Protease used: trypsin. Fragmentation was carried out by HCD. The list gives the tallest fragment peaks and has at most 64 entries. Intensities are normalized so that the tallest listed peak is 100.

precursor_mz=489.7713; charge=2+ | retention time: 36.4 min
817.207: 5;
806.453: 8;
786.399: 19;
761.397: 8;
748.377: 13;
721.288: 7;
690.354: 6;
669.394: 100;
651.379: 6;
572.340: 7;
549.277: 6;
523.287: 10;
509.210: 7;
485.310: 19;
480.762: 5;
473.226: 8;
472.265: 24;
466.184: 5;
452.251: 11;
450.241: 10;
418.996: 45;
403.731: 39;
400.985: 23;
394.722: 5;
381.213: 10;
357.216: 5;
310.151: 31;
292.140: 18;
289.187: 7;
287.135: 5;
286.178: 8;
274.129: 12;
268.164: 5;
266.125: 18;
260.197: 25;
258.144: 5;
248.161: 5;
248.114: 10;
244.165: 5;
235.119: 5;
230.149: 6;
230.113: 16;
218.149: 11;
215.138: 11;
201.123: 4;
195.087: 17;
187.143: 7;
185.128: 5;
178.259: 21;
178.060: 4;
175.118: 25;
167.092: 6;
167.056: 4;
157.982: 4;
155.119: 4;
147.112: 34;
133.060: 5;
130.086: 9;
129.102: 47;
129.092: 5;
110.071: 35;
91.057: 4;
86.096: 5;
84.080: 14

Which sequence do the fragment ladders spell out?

Precursor m/z 489.7713 at 2+ works out to 977.528 Da neutral mass.

y ladder, read from the C-terminal end, beginning with water plus a proton (19.018):
y1 147.112: +128.094 = K
y2 218.149: +71.037 = A
y3 289.187: +71.038 = A
y5 485.310: +196.123 = a mass that would fit P + V
y6 572.340: +87.030 = S
y7 669.394: +97.054 = P
y8 806.453: +137.059 = H
MH+ exceeds the last y ion by 172.08, corresponding to a mass that would fit A + T

b ladder, read from the N-terminal end, beginning with a proton (1.007):
b? 310.151: +309.144 = a gap of unknown composition
b? 690.354: +380.203 = a gap of unknown composition
b? 761.397: +71.043 = A
Going from the last b ion to the whole peptide (MH+ minus water): 199.13 = a mass that would fit A + K

What the steps support is [172.08 Da]HPS[196.123 Da]AAK; they leave the rest open.

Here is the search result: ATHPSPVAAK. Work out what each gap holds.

AT accounts for the 172.08 gap (calc. 172.085).
PV accounts for the 196.123 gap (calc. 196.121).
Its calculated mass is 977.529 Da, and the precursor gives 977.528.

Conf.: 99%
Peak annotations:
imm K-NH3 84.080
imm H 110.071
y(1)-H2O 129.102
y(1)-NH3 130.086
y(1) 147.112
y(2)-NH3 201.123
y(2) 218.149
int(HP) 235.119
int(PVA) 268.164
y(3) 289.187
b(3)-H2O 292.140
b(3) 310.151
int(PSPV) 381.213
y(8)-H2O 2+ 394.722
y(8) 2+ 403.731
int(PSPVA) 452.251
p-H2O 2+ 480.762
y(5) 485.310
int(PSPVAA) 523.287
y(6) 572.340
y(7)-H2O 651.379
y(7) 669.394
b(7) 690.354
b(8) 761.397
y(8) 806.453